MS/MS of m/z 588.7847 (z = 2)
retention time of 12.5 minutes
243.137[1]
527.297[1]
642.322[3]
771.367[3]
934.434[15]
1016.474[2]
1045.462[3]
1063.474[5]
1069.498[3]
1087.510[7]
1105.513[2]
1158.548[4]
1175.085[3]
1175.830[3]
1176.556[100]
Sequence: LEYEDHKTAA
Match probability: 99%
Modified residues: none; Elemental formula: C51H77N13O19; Source protein: Heterogeneous nuclear ribonucleoprotein Q (SYNCRIP, O60506)
Identified fragments:
b2: 243.137
y5: 527.297
y6: 642.322
y7: 771.367
y8: 934.434
b8: 1016.474
y9-H2O: 1045.462
y9: 1063.474
b9-H2O: 1069.498
b9: 1087.510
precursor: 1176.556

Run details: The biological source of the sample is Homo sapiens. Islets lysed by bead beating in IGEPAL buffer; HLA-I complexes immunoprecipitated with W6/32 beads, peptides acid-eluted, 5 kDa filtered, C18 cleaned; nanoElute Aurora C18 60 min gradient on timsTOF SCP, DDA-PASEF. Sample conditions: material: pancreatic islets; clinical group: non-diabetic donor; treatment: none (untreated); extract: HLA class I-bound peptides (W6/32 immunoprecipitation). Digestion enzyme: none used. Acquisition was done on timsTOF SCP.